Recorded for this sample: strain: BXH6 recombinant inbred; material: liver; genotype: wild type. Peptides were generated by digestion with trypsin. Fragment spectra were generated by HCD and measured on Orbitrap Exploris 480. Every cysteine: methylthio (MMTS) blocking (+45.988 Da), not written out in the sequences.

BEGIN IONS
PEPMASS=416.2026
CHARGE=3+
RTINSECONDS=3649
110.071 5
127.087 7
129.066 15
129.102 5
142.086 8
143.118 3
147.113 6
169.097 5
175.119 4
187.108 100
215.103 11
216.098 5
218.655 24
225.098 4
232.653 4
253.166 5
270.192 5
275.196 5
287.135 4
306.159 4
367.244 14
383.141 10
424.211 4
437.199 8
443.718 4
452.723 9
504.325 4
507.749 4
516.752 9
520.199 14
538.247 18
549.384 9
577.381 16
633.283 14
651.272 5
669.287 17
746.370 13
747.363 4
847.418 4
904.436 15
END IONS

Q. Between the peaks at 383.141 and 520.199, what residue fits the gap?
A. Difference 137.058, in line with histidine (H) (residue mass 137.059).

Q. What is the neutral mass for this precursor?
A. The neutral mass is 1245.586 Da, from (m/z − 1.00728) × 3.

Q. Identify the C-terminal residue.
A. Lysine, K.

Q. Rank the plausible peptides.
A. DVGAGTLLHSCK, 99%

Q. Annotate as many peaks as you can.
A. a2+ = 187.108, y8+ = 904.436, internal-GA = 129.066, y4+ = 520.199, y5+ = 633.283, y6+ = 746.370, b2+ = 215.103, y3+ = 383.141, y8++ = 452.723, y10++ = 516.752, y1+ = 147.113, y1-H2O+ = 129.102, H immonium = 110.071, y7+ = 847.418, y7++ = 424.211, internal-GAGT = 287.135, y8-H2O++ = 443.718, y10-H2O++ = 507.749, internal-HS = 225.098
Probably co-isolated: LRPPIMTMMR [z=3] - y1+ = 175.119, b2+ = 270.192, y2+ = 306.159, b3+ = 367.244, y3+ = 437.199, y4+ = 538.247, b5+ = 577.381, y5+ = 669.287